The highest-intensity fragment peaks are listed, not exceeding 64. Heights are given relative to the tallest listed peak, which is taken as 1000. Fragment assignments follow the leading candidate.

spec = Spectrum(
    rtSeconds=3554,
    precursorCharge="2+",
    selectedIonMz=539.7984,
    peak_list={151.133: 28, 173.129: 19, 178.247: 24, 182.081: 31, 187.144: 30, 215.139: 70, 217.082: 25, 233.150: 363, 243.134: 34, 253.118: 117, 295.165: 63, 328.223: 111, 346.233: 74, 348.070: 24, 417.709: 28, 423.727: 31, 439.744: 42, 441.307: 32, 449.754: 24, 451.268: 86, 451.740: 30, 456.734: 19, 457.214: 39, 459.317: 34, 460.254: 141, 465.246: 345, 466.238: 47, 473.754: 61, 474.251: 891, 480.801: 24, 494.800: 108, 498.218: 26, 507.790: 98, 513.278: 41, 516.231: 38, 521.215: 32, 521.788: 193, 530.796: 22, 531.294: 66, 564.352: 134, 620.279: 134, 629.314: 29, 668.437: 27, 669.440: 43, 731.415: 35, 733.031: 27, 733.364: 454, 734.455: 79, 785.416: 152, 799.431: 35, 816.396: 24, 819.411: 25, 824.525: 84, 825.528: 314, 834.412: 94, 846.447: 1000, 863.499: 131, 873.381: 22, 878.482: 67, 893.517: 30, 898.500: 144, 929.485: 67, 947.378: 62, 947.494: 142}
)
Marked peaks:
233.150  y2
346.233  y3
459.317  y4
457.214  b4
620.279  b5
733.364  b6
846.447  b7
423.727  b7²⁺
947.494  b8
474.251  b8²⁺
215.139  y2-H2O
328.223  y3-H2O
441.307  y4-H2O
929.485  b8-H2O
465.246  b8-H2O²⁺
530.796  parent-H2O²⁺
Peptide: ARNDYLLTL
Conf.: 0.99
Chemical formula: C48H79N13O15
Explained intensity: 55%
Cleavages seen: 5 of 8
Neutral mass: 1077.582 Da

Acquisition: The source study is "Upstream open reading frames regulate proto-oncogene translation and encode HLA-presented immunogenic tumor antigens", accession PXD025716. The sample under study is from Homo sapiens. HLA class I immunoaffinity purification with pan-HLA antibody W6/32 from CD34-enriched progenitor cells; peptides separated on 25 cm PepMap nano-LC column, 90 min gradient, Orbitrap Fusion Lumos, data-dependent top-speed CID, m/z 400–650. Recorded for this sample: material: CD34-enriched hematopoietic progenitor cells from mobilized blood; clinical group: benign (no hematological malignancy); extract: HLA class I peptides (W6/32 immunoaffinity); method: nano-LC-MS/MS, Orbitrap Fusion Lumos, CID, positive. Protease treatment was omitted before the peptides were measured. Precursors were fragmented using CID.